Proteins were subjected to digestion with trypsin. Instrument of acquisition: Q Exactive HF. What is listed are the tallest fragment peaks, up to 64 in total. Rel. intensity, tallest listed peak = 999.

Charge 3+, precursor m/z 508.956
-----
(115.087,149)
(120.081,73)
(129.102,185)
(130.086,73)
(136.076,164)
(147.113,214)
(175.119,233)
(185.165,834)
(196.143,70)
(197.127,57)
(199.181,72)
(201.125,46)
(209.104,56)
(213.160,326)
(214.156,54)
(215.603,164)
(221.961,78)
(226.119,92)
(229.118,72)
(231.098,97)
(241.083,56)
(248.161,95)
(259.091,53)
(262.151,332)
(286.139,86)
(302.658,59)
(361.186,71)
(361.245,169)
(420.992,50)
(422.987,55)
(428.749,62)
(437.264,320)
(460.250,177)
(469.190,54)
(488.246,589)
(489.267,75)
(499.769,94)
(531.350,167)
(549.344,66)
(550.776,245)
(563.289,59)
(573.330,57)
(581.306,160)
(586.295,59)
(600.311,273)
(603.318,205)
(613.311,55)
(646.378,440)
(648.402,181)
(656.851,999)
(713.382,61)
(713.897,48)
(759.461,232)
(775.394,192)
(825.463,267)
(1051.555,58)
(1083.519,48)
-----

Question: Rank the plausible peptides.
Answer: {"VILVGNLGRDPESR": 0.99}

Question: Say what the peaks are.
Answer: 175.12 (y1), 185.17 (a2), 213.16 (b2), 262.15 (y2), 488.25 (y4), 550.78 (y10^2), 600.31 (y11^2), 656.85 (y12^2), 1083.52 (y10-NH3)

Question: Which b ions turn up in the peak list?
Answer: b2.